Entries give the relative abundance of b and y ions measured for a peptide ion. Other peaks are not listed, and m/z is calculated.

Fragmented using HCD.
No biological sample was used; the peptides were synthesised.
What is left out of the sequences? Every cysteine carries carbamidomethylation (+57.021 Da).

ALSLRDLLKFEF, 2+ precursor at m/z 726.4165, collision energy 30
peak 882.541 / 999 b8
peak 643.877 / 833 b11²⁺
peak 579.356 / 759 b10²⁺
peak 1010.636 / 759 b9
peak 769.457 / 229 b7
peak 185.128 / 166 b2
peak 442.197 / 156 y3
peak 656.373 / 146 b6
peak 295.129 / 114 y2
peak 1157.704 / 104 b10
peak 166.086 / 83 y1
peak 505.821 / 83 b9²⁺
peak 541.346 / 73 b5
peak 634.356 / 62 y10²⁺
peak 1267.704 / 62 y10
peak 272.160 / 52 b3
peak 683.376 / 52 y5
peak 385.245 / 21 b4
peak 456.247 / 21 y7²⁺
peak 590.840 / 21 y9²⁺
peak 796.460 / 21 y6

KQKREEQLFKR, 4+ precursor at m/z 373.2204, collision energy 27
peak 369.209 / 999 y8³⁺
peak 450.282 / 220 y3
peak 454.593 / 180 y10³⁺
peak 303.214 / 150 y2
peak 175.119 / 120 y1
peak 411.907 / 90 y9³⁺
peak 464.254 / 80 b7²⁺
peak 563.366 / 60 y4
peak 400.225 / 40 b6²⁺
peak 225.645 / 30 y3²⁺
peak 520.796 / 30 b8²⁺
peak 617.357 / 20 y9²⁺
peak 282.187 / 10 y4²⁺

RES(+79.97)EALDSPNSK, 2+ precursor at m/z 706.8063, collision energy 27
peak 532.273 / 999 y5
peak 881.340 / 759 b7
peak 445.241 / 300 y4
peak 968.372 / 200 b8
peak 647.299 / 170 y6
peak 960.463 / 160 y9
peak 234.145 / 150 y2
peak 286.151 / 150 b2
peak 766.313 / 150 b6
peak 653.229 / 120 b5
peak 831.421 / 110 y8
peak 760.384 / 100 y7
peak 1179.468 / 100 b10
peak 147.113 / 80 y1
peak 582.192 / 60 b4
peak 1127.462 / 60 y10
peak 633.754 / 50 b11²⁺
peak 1266.500 / 50 b11
peak 348.188 / 40 y3
peak 453.149 / 40 b3
peak 484.690 / 10 b8²⁺
peak 590.238 / 10 b10²⁺

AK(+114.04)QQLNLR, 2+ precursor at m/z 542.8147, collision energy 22
peak 771.447 / 999 y6
peak 314.182 / 410 b2
peak 643.389 / 270 y5
peak 402.246 / 240 y3
peak 442.241 / 210 b3
peak 515.330 / 190 y4
peak 507.296 / 180 y7²⁺
peak 175.119 / 140 y1
peak 683.383 / 110 b5
peak 910.510 / 110 b7
peak 288.203 / 100 y2
peak 797.426 / 80 b6
peak 570.299 / 60 b4

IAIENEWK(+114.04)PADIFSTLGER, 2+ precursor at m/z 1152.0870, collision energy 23
peak 1205.616 / 999 y11
peak 1098.558 / 619 b8
peak 1447.754 / 150 y12
peak 1060.026 / 120 y17²⁺
peak 1095.545 / 120 y18²⁺
peak 856.420 / 100 b7
peak 809.415 / 90 y7
peak 361.183 / 70 y3
peak 922.499 / 70 y8
peak 938.963 / 70 y15²⁺
peak 1003.484 / 70 y16²⁺
peak 1633.833 / 70 y13
peak 662.347 / 60 y6
peak 670.341 / 60 b6
peak 1037.526 / 50 y9
peak 541.298 / 40 b5
peak 1381.675 / 40 b11
peak 175.119 / 30 y1
peak 1641.827 / 30 b13
peak 427.255 / 20 b4
peak 474.267 / 20 y4
peak 575.315 / 20 y5